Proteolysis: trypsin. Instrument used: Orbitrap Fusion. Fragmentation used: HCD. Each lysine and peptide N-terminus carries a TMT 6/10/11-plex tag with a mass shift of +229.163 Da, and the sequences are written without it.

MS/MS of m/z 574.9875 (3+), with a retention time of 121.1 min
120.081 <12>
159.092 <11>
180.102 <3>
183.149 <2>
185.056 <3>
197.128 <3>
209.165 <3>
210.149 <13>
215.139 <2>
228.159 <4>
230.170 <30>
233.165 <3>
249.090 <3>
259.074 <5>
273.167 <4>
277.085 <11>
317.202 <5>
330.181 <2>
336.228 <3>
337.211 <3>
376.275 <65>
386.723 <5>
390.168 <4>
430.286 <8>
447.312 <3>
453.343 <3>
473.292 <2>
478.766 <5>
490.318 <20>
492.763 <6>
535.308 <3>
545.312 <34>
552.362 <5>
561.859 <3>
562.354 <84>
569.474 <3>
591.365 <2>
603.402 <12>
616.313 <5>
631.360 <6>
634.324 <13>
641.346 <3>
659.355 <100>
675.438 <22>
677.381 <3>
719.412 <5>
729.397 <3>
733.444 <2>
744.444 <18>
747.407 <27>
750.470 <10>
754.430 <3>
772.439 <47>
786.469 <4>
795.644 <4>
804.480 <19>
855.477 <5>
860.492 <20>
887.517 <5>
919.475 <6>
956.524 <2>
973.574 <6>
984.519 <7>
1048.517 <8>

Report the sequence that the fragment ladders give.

Precursor record: m/z 574.9875 | charge 3+ | neutral mass 1721.941 Da.

y ladder, starting at 19.018 for water plus a proton, read from the C-terminus:
y1 376.275: +357.257 = K(+229.16)
y2 562.354: +186.079 = W
y3 675.438: +113.084 = L/I
y4 804.480: +129.042 = E
Going from the last y ion to the whole peptide (MH+): 918.47 = a gap, left open

Start at 1.007 (a proton) and follow the b series from the N-terminus:
b1 317.202: +316.195 = S with the terminal +229.16
b2 430.286: +113.084 = L/I
b3 545.312: +115.026 = D
b4 659.355: +114.043 = N
b5 772.439: +113.084 = L/I
b6 919.475: +147.036 = M(+15.99)
b7 1048.517: +129.042 = E
Taking water and the last b ion from MH+ leaves 656.42 = a gap, left open

Sequence matched: SLDNLM[Oxidation]ELWK (theoretical mass 1721.943 Da). Note that the steps do not separate L from I.

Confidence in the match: almost certain
Annotated peaks:
imm. W: 159.09
intact tag: 230.17
M[Oxidation]E-CO internal: 249.09
M[Oxidation]E-H2O internal: 259.07
y2-NH3++: 273.17
M[Oxidation]E internal: 277.09
b1: 317.20
y1: 376.28
LM[Oxidation]E internal: 390.17
b2: 430.29
b3: 545.31
y2: 562.35
a4: 631.36
b4-H2O: 641.35
b4: 659.36
y3: 675.44
a5: 744.44
b5-H2O: 754.43
b5: 772.44
y4-H2O: 786.47
y4: 804.48
b6-CH4SO: 855.48
y5-CH4SO: 887.52
b6: 919.48
b7-CH4SO: 984.52
b7: 1048.52